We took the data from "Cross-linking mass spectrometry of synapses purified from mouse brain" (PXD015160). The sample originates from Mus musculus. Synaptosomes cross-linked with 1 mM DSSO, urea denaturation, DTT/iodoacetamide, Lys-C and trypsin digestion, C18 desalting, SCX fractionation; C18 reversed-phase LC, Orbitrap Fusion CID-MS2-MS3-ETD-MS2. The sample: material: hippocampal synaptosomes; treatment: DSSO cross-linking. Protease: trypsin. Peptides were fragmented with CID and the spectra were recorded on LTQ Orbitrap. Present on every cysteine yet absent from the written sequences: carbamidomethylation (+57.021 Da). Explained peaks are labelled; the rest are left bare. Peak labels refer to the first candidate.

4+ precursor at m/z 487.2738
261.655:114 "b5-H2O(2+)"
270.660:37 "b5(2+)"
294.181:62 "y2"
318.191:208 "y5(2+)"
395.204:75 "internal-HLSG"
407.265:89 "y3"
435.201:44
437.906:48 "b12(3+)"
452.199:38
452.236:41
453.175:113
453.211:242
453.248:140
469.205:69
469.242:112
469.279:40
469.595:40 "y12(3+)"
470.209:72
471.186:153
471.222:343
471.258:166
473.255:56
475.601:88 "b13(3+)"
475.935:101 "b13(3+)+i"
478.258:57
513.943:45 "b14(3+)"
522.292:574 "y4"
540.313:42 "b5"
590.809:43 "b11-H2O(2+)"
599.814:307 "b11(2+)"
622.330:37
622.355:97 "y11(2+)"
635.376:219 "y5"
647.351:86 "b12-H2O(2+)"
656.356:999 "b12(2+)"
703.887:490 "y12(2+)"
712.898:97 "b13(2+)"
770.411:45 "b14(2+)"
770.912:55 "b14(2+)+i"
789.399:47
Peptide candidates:
1. KVPSQYTHLSGLLDIFK (fairly confident, 90%)
Theoretical neutral mass: 1945.0673 Da
Mass error: -0.6 ppm
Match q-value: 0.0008
Protein match: Rab3 GTPase-activating protein catalytic subunit (Rab3gap1, Q80UJ7)
Protein positions: 197-213
Precursor neutral mass: 1945.066 Da